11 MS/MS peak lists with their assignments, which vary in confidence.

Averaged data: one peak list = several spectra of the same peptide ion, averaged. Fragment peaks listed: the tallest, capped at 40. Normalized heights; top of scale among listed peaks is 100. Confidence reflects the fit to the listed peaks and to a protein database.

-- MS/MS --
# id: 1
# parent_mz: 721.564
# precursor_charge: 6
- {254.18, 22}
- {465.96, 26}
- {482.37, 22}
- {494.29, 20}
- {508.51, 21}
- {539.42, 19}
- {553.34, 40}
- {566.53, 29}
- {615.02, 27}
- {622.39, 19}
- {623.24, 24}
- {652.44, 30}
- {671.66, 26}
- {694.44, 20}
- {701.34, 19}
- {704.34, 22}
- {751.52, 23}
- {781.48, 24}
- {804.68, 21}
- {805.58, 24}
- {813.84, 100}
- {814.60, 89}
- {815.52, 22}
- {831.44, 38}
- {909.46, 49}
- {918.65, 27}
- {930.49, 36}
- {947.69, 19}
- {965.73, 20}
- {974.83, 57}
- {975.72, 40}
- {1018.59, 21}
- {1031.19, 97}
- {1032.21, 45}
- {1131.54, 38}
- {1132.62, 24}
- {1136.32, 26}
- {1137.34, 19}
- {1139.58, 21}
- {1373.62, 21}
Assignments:
482.37,y4+
553.34,y5+
652.44,y6+
781.48,y7+
813.84,y15++
909.46,y8+
1031.19,b21++
1136.32,b23++
1139.58,y10+
1373.62,y12+
Peptide candidates:
1. GKQPGEVEVPVIGGHSGVTIL(+6.02)PLLSQVPGVSFTEQEVADL(+6.02)TK: fairly confident, 90%
Order taken from the database: G1-L21, P22-L23, L24-V27, P28-V30, S31-F32, T33-E34, D39-K42

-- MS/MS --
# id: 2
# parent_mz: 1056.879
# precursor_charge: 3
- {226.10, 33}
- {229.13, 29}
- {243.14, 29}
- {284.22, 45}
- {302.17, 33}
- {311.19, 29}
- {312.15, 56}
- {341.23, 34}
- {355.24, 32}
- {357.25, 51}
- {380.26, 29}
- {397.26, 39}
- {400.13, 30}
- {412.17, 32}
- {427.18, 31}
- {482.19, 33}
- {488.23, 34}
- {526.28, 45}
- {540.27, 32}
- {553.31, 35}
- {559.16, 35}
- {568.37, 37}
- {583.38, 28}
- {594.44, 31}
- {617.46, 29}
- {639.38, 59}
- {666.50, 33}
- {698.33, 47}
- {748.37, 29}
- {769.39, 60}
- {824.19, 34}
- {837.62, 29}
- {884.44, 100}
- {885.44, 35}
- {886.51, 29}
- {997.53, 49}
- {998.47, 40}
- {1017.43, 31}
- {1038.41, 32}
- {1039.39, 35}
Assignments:
243.14,b2-H2O+
380.26,y3-NH3+
397.26,y3+
526.28,y4+
698.33,y6+
769.39,y7+
884.44,y8+
885.44,y8+ iso1
997.53,y9+
998.47,y9+ iso1
1038.41,b10+
Peptide candidates:
1. FLYDTNVGAGLPVIENLQNLLN(+0.98)AGDEL(+6.02)MK: fairly confident, 90%
Order taken from the database: F1-G10, L11-L20, G24-D25, L27-K29

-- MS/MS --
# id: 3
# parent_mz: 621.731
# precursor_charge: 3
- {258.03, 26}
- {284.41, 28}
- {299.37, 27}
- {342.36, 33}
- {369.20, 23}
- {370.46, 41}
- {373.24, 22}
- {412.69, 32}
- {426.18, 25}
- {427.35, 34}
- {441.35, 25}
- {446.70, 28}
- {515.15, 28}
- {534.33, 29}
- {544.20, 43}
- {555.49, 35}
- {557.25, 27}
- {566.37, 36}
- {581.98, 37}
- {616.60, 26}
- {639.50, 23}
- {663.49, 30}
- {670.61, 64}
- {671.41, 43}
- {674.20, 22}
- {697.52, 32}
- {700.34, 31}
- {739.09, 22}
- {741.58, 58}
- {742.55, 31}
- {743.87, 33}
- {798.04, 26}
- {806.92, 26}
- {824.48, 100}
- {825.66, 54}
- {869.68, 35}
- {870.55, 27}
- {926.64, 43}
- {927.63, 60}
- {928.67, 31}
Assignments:
299.37,b3+
373.24,y3+
412.69,b10++
557.25,y5+
639.50,b7+
670.61,y6+
741.58,y7+
742.55,y7+ iso1
824.48,b10+
825.66,b10+ iso1
869.68,y8+
926.64,y9+
Peptide candidates:
1. KVAVLGAAGGIGQALALLLK: confident, 99%
Order taken from the database: K1-A3, V4-A7, A8-G10, A16-L17, L18-K20

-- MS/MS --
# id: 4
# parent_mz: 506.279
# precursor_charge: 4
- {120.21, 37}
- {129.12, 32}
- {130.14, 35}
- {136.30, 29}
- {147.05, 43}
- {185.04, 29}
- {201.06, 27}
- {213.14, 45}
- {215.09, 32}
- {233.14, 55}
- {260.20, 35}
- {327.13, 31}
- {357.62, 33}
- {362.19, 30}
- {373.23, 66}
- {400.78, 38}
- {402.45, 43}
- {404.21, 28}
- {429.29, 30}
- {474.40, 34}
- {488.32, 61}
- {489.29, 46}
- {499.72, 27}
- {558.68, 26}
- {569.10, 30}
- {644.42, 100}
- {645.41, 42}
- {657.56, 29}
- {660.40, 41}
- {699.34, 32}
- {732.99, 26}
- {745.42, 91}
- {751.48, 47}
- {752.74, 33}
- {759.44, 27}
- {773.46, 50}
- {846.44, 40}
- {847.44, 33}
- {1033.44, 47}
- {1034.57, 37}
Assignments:
129.12,y1-H2O+
147.05,y1+
260.20,y2+
373.23,y3+
402.45,b7++
488.32,y4+
644.42,y6+
645.41,y6+ iso1
745.42,y7+
1033.44,b9+
1034.57,b9+ iso1
Peptide candidates:
1. IQVEHPVTEMITGVDLIK: fairly confident, 95%
Order taken from the database: I1-V7, T8-E9, M10-I11, G13-V14

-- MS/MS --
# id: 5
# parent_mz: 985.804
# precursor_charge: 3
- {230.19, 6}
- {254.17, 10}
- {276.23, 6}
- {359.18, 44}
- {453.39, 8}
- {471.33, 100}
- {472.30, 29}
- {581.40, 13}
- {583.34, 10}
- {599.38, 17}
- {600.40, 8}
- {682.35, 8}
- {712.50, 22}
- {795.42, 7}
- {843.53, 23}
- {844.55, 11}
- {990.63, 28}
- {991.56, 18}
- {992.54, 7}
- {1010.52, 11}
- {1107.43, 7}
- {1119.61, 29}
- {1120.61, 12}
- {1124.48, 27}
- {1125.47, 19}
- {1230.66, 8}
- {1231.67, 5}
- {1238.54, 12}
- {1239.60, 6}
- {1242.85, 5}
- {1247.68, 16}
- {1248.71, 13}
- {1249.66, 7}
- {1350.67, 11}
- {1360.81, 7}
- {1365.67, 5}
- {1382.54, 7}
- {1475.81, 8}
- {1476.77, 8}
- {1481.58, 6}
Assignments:
359.18,b3+
453.39,y5-H2O+
471.33,y5+
581.40,y6-H2O+
599.38,y6+
600.40,y6+ iso1
682.35,b13-H2O++
712.50,y7+
843.53,y8+
844.55,y8+ iso1
990.63,y9+
991.56,y9+ iso1
1010.52,a10+
1119.61,y10+
1120.61,y10+ iso1
1230.66,y11-NH3+
1231.67,y11-NH3+ iso1
1242.85,y23++
1247.68,y11+
1248.71,y11+ iso1
1360.81,y12+
1475.81,y13+
1476.77,y13+ iso1
Peptide candidates:
1. MNIIN(+0.98)GGEHADNNVDIQEFMIQPVGAK: tentative, 55%
2. MNIINGGEHADN(+0.98)NVDIQEFMIQPVGAK: doubtful, 20%
3. MNIINGGEHADNN(+0.98)VDIQEFMIQPVGAK: doubtful, 15%
The peaks do not settle the modification site.

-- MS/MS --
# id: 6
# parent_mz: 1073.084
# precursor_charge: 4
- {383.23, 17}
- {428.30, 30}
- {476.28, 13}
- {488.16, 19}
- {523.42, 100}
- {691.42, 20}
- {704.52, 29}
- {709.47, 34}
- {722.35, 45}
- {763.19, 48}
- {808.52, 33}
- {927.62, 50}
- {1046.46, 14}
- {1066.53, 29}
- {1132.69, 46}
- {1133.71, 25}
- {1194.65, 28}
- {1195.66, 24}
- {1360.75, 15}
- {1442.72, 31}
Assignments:
523.42,y4+
691.42,y6-H2O+
709.47,y6+
722.35,b15++ or b7-NH3+
808.52,y7+
1194.65,y10+
1195.66,y10+ iso1
1442.72,y12+
Peptide candidates:
1. QPGEVEVPVIGGHSGVTILPLLSQVPGVSFTEQEVADL(+6.02)TKR: tentative, 60%

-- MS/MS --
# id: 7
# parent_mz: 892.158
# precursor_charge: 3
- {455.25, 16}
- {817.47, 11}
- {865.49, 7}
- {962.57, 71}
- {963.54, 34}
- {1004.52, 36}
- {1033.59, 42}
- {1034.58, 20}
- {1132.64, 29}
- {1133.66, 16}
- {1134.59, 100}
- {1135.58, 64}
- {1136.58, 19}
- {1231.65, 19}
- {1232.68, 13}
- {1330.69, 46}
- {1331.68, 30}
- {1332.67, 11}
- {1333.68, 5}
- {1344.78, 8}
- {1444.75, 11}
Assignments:
817.47,b8+
865.49,y7+
962.57,y8+
963.54,y8+ iso1
1033.59,y9+
1034.58,y9+ iso1
1132.64,y10+
1133.66,y10+ iso1
1134.59,b11+
1135.58,b11+ iso1
1231.65,b12+ or y11+
1330.69,b13+
1331.68,b13+ iso1
1344.78,y12+
Peptide candidates:
1. HGPLALIDADMPVIVVAPNNEL(+6.02)LEK: fairly confident, 90%
Order taken from the database: H1-D8, A9-M11, P12-V13, I14-V15, N19-K25

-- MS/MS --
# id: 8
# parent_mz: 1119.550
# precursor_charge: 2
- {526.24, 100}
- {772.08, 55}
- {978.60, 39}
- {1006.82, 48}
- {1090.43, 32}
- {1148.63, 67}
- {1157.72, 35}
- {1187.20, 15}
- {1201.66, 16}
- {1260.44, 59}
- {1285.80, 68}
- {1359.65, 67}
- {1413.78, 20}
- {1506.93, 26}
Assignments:
526.24,b5+
772.08,y13++
978.60,y8+
1006.82,y18++
1090.43,b10+
1148.63,y10+
1260.44,b12+
1285.80,y11+
1359.65,b13+
1413.78,y12+
1506.93,b14+
Peptide candidates:
1. Q(-17.03)DAIDAVEQHGIVFIDEIDK: fairly confident, 90%
Order taken from the database: Q1-D2, A3-D5, A6-V7, G11-I12, I15-K20

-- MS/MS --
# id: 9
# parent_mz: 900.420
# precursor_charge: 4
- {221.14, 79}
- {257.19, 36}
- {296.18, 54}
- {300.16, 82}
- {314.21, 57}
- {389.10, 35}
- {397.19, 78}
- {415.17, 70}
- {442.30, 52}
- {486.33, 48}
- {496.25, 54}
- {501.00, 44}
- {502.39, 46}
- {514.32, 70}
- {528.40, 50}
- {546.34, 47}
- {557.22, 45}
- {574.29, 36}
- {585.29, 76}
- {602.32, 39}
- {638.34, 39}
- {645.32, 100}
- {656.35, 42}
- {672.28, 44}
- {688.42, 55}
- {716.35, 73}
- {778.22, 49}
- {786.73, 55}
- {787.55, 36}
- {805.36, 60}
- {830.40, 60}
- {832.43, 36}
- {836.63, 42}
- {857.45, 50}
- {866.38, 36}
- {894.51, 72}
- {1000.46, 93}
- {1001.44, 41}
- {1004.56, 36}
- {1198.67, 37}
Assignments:
221.14,y2+
300.16,b3+
546.34,b5+
645.32,b6+
716.35,b7+
805.36,y8+
830.40,b8+
1000.46,b10+
1001.44,b10+ iso1
Peptide candidates:
1. AEVMDVANAVLDGTDAVMLSAETAAGQYPSETVAAM: tentative, 60%

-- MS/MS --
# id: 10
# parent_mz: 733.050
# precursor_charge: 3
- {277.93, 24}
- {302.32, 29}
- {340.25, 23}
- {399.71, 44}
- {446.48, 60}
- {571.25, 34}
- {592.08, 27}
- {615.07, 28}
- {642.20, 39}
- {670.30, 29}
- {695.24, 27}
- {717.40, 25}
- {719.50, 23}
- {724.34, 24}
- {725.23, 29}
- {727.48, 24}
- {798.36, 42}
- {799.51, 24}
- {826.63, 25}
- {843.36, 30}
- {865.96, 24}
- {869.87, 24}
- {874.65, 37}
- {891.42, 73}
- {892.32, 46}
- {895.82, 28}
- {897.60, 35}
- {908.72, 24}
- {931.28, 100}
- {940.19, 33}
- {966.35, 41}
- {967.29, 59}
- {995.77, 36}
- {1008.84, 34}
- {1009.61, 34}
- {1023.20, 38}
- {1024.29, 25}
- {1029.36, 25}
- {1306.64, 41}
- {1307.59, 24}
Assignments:
340.25,y6++
399.71,b7++
446.48,y8++
571.25,b5+
670.30,b6+
798.36,b7+
799.51,b7+ iso1
891.42,y8+
892.32,y8+ iso1
931.28,b16++
966.35,b17++
1306.64,b11+
1307.59,b11+ iso1
Peptide candidates:
1. DREGIVQVFFDPDRADAL(+6.02)K: fairly confident, 90%
Order taken from the database: D1-I5, V8-D11, P12-D13, R14-D16, L18-K19

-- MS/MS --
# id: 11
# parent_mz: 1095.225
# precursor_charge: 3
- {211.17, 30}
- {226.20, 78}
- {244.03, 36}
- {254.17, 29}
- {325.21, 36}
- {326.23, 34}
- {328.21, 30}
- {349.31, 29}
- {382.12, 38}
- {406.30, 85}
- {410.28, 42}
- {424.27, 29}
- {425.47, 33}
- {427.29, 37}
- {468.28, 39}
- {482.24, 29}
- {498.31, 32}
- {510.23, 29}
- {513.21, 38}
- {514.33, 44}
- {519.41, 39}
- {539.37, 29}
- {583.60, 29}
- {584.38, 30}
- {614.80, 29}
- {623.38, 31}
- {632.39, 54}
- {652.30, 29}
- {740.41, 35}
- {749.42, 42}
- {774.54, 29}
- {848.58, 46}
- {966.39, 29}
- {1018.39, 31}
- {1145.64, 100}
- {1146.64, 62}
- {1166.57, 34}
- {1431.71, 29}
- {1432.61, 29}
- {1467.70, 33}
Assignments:
244.03,b3+
325.21,y3-H2O+
382.12,y4-H2O+
510.23,a5+
513.21,y5+
583.60,b12++
632.39,y6+
740.41,b7+
848.58,y8+
1145.64,y11+
1146.64,y11+ iso1
1166.57,b12+ or y23++
1431.71,y14+
1432.61,y14+ iso1
Peptide candidates:
1. GVSFFN(+0.98)SVGGNVVAQVTGMGDNPSLSEL(+6.02)IGPVK: leaning, 65%
2. GVSFFNSVGGN(+0.98)VVAQVTGMGDNPSLSEL(+6.02)IGPVK: doubtful, 20%
The peaks do not settle the modification site.

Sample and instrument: Organism of origin: Escherichia coli. The method of fragmentation was HCD. Expect fragment mass errors of up to 0.5 m/z.